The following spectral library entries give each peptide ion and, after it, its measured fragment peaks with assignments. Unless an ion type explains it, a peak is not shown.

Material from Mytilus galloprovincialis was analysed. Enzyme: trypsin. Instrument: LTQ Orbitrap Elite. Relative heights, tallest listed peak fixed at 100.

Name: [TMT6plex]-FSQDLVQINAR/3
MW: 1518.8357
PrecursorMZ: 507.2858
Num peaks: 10
158.092 8 y(1)-NH3
175.119 6 y(1)
230.170 19 intact tag
436.276 6 a(2)
464.271 10 b(2)
584.312 11 y(5)-NH3
601.341 16 y(5)
700.408 11 y(6)
707.356 100 b(4)
820.439 12 b(5)
Match confidence: secure, 99%

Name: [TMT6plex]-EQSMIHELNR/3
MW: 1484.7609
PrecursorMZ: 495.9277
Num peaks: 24
104.053 19 Imm-M
110.071 85 Imm-H
175.119 24 y(1)
230.170 11 intact tag
239.114 9 int HE-CO
267.109 14 int HE
272.135 8 y(2)-NH3
289.161 8 y(2)
359.212 17 b(1)
380.191 13 int IHE
402.247 19 y(3)
459.273 11 a(2)
487.271 37 b(2)
513.275 11 y(4)-H2O
531.289 64 y(4)
546.307 22 a(3)
556.292 13 b(3)-H2O
574.303 100 b(3)
651.322 8 y(5)-NH3
668.347 78 y(5)
677.348 42 a(4)
705.343 79 b(4)
781.430 11 y(6)
818.424 26 b(5)
Match confidence: secure, 99%

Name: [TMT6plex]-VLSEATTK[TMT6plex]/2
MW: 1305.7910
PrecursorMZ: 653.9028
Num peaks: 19
230.170 100 intact tag
301.243 37 a(1)
329.238 31 b(1)
376.276 19 y(1)
442.322 17 b(2)
477.323 11 y(2)
529.354 15 b(3)
578.370 18 y(3)
630.400 11 a(4)
640.384 4 b(4)-H2O
649.409 25 y(4)
658.399 23 b(4)
701.439 7 a(5)
729.434 24 b(5)
778.448 8 y(5)
830.480 19 b(6)
865.483 29 y(6)
931.527 5 b(7)
978.566 48 y(7)
Match confidence: secure, 99%